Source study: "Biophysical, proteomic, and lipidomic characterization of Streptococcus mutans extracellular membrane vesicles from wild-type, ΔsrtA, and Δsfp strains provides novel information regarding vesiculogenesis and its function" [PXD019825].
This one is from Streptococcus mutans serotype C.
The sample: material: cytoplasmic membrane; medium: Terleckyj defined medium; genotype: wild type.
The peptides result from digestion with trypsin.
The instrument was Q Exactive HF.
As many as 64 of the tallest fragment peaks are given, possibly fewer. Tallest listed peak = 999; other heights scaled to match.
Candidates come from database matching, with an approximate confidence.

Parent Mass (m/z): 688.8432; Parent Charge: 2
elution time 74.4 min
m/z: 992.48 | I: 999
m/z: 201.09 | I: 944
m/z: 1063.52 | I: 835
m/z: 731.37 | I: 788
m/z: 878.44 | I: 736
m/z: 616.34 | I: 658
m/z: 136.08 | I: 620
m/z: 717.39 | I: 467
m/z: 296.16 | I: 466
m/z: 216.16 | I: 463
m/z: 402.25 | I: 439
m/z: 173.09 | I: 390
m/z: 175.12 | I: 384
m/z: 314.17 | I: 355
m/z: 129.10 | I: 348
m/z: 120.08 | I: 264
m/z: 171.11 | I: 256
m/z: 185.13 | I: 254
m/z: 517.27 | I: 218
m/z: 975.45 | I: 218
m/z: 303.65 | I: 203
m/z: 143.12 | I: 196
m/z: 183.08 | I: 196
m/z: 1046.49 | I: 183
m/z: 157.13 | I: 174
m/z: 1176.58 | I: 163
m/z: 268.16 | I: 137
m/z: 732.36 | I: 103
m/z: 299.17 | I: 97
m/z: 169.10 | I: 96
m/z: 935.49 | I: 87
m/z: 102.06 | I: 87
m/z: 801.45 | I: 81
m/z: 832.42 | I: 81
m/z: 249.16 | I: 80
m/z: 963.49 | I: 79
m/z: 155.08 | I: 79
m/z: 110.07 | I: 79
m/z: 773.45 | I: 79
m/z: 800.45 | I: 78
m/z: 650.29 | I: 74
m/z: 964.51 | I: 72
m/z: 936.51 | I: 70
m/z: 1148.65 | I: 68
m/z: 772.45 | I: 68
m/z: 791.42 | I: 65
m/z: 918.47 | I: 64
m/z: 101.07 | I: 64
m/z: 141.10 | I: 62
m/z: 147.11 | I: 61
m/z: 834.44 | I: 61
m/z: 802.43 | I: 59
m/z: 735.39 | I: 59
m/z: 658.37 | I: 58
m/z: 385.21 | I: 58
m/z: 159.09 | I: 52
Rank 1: EALANFDVDNLR (99%)
Elemental formula: C59H93N17O21; Monoisotopic mass: 1375.6732 Da; Error: -1.0 ppm; Order taken from the database: E1-A2, N10-L11
Fragment matches: 102.06 a1, 120.08 imm(F), 157.13 AL-CO internal, 173.09 a2, 175.12 y1, 183.08 b2-H2O, 185.13 AL internal, 201.09 b2, 296.16 b3-H2O, 299.17 LAN internal, 314.17 b3, 385.21 b4, 402.25 y3, 517.27 y4, 616.34 y5, 731.37 y6, 878.44 y7, 975.45 b9, 992.48 y8, 1046.49 y9-NH3, 1063.52 y9